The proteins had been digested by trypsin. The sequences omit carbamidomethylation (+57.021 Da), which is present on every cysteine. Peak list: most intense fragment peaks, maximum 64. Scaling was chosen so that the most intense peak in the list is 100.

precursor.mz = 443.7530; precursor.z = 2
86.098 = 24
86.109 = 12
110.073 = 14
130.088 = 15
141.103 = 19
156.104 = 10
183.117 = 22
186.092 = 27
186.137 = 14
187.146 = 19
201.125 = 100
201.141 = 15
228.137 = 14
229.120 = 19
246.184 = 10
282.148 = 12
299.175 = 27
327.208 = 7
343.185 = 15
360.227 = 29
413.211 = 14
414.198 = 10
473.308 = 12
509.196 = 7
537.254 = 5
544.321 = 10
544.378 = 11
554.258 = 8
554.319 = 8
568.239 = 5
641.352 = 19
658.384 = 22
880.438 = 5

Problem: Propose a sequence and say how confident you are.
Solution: DLNALNVK
P(correct): 95%

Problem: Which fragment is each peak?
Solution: a2 at 201.125, y3 at 360.227, int. LNA at 299.175, imm(L/I) at 86.098, y6 at 658.384, y6-NH3 at 641.352, b2 at 229.120, y1-NH3 at 130.088, int. LN at 228.137, y4 at 473.308, y2 at 246.184, b4 at 414.198

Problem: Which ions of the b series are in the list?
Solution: b2 and b4.

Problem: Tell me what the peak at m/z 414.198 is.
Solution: The peak at m/z 414.198 is assigned to b4, which represents the first 4 residues (DLNA), charge 1+.

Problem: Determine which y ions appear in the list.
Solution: y2, y3, y4 and y6.